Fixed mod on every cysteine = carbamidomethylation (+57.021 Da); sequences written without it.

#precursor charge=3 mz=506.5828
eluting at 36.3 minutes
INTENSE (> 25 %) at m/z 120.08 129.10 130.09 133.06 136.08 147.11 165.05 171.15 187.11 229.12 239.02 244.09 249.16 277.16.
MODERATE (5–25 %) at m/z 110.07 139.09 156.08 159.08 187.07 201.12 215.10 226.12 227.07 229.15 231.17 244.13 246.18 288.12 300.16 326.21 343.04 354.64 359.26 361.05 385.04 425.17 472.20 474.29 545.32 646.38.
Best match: DQLDVDADTADLVK
Probability correct: 0.99
Precursor error: +0.6 ppm; Share of listed intensity explained: 32%; Cleavages seen: 8 of 13; Protein: Ribosomal 40S subunit protein S17B (DASC09_033100, A0AAV5QN69); Observed mass: 1516.727 Da; Peptide ends: one end was not made by the enzyme; Residues the ladder does not order: D1-Q2, L3-D4, V5-D8
Interpreted peaks: {"129.10": "y1-H2O", "130.09": "y1-NH3", "147.11": "y1", "227.07": "b2-NH3", "229.15": "y2-NH3", "244.09": "b2", "246.18": "y2", "288.12": "int ADT", "300.16": "int ADL", "359.26": "y3", "472.20": "b4", "474.29": "y4", "545.32": "y5", "646.38": "y6"}

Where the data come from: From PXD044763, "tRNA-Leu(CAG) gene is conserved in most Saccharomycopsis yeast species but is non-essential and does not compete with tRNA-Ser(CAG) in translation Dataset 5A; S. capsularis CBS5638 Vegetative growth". The sample comes from Saccharomycopsis capsularis. Conditions of this sample: strain: CBS5638; material: cells; time: 3 days (vegetative growth); medium: YPD agar. Proteolytic enzyme: trypsin. Instrument: Q Exactive; fragmentation: HCD.